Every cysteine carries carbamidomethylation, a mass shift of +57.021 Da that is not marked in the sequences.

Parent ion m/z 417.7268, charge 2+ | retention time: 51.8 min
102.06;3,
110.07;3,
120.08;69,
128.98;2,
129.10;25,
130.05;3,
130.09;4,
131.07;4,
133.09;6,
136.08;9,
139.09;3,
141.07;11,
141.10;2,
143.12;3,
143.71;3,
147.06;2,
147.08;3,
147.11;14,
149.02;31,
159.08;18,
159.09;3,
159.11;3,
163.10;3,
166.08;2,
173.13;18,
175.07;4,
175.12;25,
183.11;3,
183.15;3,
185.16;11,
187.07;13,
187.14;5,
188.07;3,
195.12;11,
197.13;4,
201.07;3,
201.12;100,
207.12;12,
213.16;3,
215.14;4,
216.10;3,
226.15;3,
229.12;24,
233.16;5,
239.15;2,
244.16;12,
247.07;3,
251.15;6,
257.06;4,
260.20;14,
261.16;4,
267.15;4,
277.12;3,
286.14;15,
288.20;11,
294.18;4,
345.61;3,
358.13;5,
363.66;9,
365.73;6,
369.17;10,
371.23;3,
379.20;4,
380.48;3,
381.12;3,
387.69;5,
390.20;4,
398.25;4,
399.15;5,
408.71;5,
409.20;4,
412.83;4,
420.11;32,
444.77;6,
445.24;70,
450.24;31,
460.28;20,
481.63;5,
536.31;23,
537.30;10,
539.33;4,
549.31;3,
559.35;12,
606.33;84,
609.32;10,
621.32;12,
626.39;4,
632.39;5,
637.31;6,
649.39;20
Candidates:
#1 DIGVAGFR, highly likely, 95%
Mods: none | Monoisotopic mass: 833.4396 Da | Error: -0.6 ppm | Matched intensity: 36% | Bonds covered: 5 of 7 | Cleavage: one end was not made by the enzyme
Identified fragments: 175.12 y1 | 379.20 y3 | 450.24 y4 | 549.31 y5 | 606.33 y6 | 229.12 b2 | 286.14 b3 | 201.12 a2 | 120.08 Imm-F

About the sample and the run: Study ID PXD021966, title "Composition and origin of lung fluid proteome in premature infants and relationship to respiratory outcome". The specimen is from Homo sapiens. Experimental condition: material: tracheal aspirate; clinical group: intubated premature infant with lung injury. Protease used: trypsin. The fragmentation method was HCD, and the measurements were made on Q Exactive.